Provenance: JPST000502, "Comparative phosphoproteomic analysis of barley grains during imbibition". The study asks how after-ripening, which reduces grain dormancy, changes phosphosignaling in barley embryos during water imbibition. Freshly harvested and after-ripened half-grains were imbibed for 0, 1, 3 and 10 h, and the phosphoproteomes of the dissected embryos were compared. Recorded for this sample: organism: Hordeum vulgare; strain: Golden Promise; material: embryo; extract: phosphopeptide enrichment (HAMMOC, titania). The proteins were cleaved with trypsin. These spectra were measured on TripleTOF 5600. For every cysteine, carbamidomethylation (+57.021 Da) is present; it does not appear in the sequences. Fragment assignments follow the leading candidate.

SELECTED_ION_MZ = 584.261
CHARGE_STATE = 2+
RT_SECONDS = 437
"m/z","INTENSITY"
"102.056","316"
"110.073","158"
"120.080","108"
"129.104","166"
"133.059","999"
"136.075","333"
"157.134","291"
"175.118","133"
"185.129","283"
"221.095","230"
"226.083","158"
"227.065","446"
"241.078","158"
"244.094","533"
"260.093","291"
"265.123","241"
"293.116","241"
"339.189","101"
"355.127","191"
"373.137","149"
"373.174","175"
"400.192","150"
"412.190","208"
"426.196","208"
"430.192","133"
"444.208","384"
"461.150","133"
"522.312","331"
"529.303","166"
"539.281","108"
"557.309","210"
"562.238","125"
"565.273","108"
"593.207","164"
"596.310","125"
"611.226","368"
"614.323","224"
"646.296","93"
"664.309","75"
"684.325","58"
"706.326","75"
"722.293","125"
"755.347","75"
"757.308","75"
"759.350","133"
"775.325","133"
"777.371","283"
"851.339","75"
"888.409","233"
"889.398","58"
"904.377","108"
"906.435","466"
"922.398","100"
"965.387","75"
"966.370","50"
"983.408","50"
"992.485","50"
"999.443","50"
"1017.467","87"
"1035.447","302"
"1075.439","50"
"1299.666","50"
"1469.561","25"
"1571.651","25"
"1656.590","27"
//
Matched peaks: 102.056: Imm-E | 133.059: y1 | 136.075: Imm-Y | 157.134: a2 | 185.129: b2 | 244.094: y2-H2O | 293.116: internal YE | 373.137: y3-H2O | 373.174: internal LSGD | 426.196: b5-H2O | 444.208: b5 | 539.281: b6-H2O | 596.310: b7-H2O | 611.226: y5 | 614.323: b7 | 777.371: b8 | 888.409: b9-H2O | 906.435: b9 | 965.387: y9-H2O | 966.370: y9-NH3 | 983.408: y9 | 1017.467: b10-H2O | 1035.447: b10
Shortlist: {"ALSGDLGYEEN": 0.99}
PTMs: none
Molecular formula: C49H74N12O21
Intensity explained: 53%
Bonds covered: 7 of 10
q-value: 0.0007
Precursor neutral mass: 1166.507 Da
Peptide ends: one end was not made by the enzyme
Residues whose order the peaks leave open: A1-L2, S3-D5